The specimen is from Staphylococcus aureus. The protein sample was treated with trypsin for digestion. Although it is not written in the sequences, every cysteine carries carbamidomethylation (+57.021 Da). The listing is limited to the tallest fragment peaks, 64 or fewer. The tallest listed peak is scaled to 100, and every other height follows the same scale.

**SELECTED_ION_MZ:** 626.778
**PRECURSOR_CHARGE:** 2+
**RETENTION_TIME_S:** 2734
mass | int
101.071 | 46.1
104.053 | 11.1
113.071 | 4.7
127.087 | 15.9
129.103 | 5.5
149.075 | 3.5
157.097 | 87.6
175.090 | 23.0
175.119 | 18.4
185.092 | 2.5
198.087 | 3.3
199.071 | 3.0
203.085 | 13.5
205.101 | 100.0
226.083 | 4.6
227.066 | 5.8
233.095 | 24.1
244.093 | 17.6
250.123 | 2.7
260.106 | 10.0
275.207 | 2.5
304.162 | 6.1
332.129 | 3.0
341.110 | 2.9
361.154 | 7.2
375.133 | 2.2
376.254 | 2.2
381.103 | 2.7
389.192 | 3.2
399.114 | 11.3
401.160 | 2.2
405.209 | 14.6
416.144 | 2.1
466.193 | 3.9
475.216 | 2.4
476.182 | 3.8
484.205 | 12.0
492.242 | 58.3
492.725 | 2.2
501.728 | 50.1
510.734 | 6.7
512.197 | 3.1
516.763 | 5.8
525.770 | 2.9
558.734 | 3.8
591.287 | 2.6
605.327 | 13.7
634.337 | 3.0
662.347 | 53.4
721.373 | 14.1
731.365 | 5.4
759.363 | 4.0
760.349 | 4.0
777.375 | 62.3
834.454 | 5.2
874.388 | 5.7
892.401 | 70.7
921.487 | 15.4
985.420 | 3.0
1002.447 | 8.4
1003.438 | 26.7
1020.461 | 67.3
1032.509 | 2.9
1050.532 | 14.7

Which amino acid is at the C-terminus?
Arginine, i.e. R.

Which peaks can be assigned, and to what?
- 205.101: a2
- 892.401: y8
- 1020.461: y9
- 777.375: y7
- 492.242: y4
- 662.347: y6
- 501.728: y9-H2O^2
- 101.071: imm(Q)
- 1003.438: y9-NH3
- 233.095: b2
- 175.119: y1
- 244.093: QD internal
- 405.209: y3
- 605.327: y5
- 104.053: imm(M)
- 260.106: MQ internal
- 1002.447: y9-H2O
- 361.154: b3
- 510.734: y9^2
- 304.162: y2
- 874.388: y8-H2O
- 760.349: y7-NH3
- 759.363: y7-H2O
- 476.182: b4
- 389.192: y7^2
- 475.216: y4-NH3
- 375.133: MQD internal
- 416.144: QDN(+0.98)G internal

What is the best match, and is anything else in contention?
  TMQDN(+0.98)GISTER, probability 99%

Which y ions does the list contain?
y1, y2, y3, y4, y5, y6, y7, y8 and y9.

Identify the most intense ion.
m/z 205.101 is due to a2, that is, the first 2 residues (TM), charge 1+, minus CO.